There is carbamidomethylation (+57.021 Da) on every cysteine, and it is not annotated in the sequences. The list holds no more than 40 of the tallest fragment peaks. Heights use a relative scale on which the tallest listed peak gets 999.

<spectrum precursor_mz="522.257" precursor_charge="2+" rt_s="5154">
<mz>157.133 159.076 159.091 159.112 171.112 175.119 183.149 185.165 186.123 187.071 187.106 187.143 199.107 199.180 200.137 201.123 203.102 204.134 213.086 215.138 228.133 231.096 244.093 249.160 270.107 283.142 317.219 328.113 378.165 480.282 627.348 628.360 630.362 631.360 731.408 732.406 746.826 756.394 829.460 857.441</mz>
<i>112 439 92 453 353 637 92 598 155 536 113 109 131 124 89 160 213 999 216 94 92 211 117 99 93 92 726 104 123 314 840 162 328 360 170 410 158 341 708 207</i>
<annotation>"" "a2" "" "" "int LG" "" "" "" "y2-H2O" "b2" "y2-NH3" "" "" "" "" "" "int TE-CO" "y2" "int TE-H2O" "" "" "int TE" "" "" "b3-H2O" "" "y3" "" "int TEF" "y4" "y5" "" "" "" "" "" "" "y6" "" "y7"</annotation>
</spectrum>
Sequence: DATEFYLGK
Match confidence: very strong
Modifications: none; Elemental formula: C48H70N10O16; Matched intensity: 52%; Bond coverage: 6 of 8; Observed mass: 1042.499 Da; Order not shown by the fragments: D1-A2, G8-K9

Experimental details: Shipboard incubation experiments with natural coastal Antarctic phytoplankton communities tested whether zinc, iron and vitamin B12 limit growth. Seawater was amended with iron, zinc, B12, combinations, or the iron chelator desferrioxamine B, and the biomass was analysed by metaproteomics to detect zinc and iron stress proteins. The sample was digested using trypsin. Instrument of acquisition: Orbitrap Fusion.